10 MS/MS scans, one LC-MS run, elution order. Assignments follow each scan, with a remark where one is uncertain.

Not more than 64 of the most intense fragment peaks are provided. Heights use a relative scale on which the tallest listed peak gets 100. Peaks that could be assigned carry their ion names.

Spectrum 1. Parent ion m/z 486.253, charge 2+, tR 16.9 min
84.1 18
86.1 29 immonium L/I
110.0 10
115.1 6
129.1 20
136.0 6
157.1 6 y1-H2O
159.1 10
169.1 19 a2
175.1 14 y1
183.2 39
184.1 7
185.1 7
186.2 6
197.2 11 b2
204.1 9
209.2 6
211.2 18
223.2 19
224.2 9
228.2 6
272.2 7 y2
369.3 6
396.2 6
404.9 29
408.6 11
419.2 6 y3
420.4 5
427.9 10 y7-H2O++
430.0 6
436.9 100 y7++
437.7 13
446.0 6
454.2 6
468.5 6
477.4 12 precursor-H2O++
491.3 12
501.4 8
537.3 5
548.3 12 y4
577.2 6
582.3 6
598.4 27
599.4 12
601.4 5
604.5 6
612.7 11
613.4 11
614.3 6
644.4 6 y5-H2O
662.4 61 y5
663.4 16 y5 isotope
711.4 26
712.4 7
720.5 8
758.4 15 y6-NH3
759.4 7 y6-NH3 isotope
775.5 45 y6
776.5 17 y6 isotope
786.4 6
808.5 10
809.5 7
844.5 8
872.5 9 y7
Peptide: VPLNEM[+15.9949]PR
ID confidence: 0.98
Bonds covered: 7 of 7
Neutral mass: 970.491 Da

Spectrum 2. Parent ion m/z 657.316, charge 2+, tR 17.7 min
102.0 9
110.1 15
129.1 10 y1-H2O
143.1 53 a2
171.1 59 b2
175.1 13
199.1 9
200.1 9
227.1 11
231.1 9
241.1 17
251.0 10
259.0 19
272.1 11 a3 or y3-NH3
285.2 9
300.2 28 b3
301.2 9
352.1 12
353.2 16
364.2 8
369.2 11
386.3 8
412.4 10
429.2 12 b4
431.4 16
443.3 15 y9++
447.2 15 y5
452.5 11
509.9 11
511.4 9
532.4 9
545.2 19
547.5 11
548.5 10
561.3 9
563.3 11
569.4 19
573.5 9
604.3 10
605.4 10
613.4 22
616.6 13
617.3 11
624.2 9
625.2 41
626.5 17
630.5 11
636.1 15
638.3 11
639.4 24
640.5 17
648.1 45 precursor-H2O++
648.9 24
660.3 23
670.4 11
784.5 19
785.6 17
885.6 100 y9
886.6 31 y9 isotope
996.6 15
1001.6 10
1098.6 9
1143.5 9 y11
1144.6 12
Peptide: AVEEPEPDSAAAK
ID confidence: 0.65
Neutral mass: 1312.617 Da

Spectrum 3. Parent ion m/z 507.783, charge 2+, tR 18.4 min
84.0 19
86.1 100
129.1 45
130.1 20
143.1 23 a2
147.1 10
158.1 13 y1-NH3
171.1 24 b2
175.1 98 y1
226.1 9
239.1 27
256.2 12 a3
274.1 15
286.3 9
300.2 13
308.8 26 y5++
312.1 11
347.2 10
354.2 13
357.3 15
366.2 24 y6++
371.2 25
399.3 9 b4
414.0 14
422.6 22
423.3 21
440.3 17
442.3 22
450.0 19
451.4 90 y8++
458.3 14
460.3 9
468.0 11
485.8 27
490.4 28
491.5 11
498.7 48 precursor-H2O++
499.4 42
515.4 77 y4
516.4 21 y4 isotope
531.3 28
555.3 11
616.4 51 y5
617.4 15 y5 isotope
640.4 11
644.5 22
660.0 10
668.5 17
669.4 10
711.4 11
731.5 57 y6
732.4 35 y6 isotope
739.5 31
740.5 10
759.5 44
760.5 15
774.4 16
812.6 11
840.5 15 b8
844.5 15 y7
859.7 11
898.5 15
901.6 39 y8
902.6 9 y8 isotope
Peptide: LGLDTPKDR
ID confidence: 0.90
Bonds covered: 6 of 8
Neutral mass: 1013.551 Da

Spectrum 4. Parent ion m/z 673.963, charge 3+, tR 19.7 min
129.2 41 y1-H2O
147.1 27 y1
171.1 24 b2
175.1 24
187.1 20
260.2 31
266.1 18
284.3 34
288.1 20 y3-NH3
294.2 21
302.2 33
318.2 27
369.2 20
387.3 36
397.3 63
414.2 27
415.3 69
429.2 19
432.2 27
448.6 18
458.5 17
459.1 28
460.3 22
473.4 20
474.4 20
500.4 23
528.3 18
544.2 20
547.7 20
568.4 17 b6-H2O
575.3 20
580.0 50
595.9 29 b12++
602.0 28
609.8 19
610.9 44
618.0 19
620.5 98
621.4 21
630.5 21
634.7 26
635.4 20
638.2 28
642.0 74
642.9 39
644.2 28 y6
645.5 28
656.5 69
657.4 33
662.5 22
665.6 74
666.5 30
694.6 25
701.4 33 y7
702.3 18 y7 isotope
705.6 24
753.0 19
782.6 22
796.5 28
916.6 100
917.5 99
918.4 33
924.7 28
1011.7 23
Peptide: LGDDANSSETISEGSHDASK
ID confidence: 0.90
Bonds covered: 5 of 19
Neutral mass: 2018.867 Da

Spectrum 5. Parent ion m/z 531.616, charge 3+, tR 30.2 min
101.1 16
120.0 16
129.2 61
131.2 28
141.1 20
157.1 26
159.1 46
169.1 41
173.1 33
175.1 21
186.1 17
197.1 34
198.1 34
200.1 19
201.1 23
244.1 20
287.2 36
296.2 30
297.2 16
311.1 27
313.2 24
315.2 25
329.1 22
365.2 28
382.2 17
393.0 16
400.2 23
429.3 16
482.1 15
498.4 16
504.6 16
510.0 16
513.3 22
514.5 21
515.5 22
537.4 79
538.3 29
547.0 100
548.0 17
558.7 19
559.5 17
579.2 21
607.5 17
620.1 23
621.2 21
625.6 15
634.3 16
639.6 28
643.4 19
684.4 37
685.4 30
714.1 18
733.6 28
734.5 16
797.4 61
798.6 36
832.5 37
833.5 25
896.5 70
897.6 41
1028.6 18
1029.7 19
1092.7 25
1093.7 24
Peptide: unknown
Neutral mass: 1591.826 Da

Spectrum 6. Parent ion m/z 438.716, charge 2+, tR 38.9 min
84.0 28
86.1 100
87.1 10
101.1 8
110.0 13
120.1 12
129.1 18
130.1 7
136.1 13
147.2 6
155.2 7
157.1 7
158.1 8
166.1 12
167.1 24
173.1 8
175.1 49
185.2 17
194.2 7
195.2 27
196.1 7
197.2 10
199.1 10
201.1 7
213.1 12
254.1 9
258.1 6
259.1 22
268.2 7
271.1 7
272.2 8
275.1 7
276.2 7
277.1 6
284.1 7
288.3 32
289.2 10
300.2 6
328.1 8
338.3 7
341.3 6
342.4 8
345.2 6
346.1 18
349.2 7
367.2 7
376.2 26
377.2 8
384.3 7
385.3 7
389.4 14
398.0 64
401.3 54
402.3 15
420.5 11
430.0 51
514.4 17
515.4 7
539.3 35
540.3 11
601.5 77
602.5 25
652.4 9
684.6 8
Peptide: not identified
Neutral mass: 875.417 Da

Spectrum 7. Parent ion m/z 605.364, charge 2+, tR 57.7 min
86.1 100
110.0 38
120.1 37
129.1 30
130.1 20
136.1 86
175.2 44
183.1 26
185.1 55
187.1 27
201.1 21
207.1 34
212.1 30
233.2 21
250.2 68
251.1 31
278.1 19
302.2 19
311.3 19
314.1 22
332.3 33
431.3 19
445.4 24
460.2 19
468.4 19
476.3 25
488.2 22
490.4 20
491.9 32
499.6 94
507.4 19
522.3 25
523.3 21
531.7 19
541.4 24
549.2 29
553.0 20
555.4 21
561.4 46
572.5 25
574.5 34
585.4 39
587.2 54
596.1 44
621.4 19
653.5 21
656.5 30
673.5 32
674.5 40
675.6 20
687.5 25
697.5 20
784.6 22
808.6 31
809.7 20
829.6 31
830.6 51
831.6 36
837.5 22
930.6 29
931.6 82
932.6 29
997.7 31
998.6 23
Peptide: unknown
Neutral mass: 1208.713 Da

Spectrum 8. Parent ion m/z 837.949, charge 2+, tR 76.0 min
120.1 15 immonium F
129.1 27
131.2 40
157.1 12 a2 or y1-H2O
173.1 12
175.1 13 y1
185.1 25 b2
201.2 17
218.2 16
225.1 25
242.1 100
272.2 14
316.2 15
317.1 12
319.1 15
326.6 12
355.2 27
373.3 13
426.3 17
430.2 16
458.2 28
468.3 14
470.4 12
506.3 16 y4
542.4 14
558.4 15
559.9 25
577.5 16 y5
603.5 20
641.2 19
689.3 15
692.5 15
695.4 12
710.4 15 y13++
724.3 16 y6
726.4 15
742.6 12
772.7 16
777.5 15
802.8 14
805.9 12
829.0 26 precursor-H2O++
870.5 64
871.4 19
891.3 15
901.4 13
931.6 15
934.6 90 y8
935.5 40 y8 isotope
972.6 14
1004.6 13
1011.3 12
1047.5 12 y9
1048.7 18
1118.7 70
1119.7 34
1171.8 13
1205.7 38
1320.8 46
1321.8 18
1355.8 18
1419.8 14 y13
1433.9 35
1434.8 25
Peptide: LAAPSSTLPLFASPM[+15.9949]R
ID confidence: 0.90
Bonds covered: 8 of 15
Neutral mass: 1673.883 Da

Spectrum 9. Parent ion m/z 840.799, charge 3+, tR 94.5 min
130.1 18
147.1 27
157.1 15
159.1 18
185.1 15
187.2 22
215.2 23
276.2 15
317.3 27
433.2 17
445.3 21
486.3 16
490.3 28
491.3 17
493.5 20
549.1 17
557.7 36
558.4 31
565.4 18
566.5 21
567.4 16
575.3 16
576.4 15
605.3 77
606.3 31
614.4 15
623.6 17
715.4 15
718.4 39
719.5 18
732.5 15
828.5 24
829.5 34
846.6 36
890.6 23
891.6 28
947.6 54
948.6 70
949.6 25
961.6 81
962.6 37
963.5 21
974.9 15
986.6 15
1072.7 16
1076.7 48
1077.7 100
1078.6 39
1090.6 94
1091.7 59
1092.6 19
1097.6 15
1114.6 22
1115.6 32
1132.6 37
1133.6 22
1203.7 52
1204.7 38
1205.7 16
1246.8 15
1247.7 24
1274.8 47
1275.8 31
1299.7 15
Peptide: unidentified
Neutral mass: 2519.375 Da

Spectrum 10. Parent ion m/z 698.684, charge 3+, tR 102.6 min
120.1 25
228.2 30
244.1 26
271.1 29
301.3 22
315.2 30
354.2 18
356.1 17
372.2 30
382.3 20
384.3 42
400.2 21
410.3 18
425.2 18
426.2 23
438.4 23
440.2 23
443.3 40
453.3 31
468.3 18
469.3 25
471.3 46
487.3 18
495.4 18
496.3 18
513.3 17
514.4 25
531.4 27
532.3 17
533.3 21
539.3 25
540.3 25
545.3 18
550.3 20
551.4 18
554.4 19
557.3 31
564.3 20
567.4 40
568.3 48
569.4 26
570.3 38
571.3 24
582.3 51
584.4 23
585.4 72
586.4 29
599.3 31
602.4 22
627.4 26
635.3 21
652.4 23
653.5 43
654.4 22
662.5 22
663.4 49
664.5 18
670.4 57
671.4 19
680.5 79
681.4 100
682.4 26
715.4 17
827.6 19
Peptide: no peptide assigned
Neutral mass: 2093.030 Da

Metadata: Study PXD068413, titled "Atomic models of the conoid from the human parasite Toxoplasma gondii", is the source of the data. Sample: Toxoplasma gondii. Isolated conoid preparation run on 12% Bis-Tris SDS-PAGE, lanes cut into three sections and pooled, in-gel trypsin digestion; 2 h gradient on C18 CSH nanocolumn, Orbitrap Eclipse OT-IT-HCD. Peptides were generated by digestion with trypsin. The mass spectrometer was Orbitrap Eclipse. Low-resolution MS/MS; allow 0.5 m/z on fragment masses.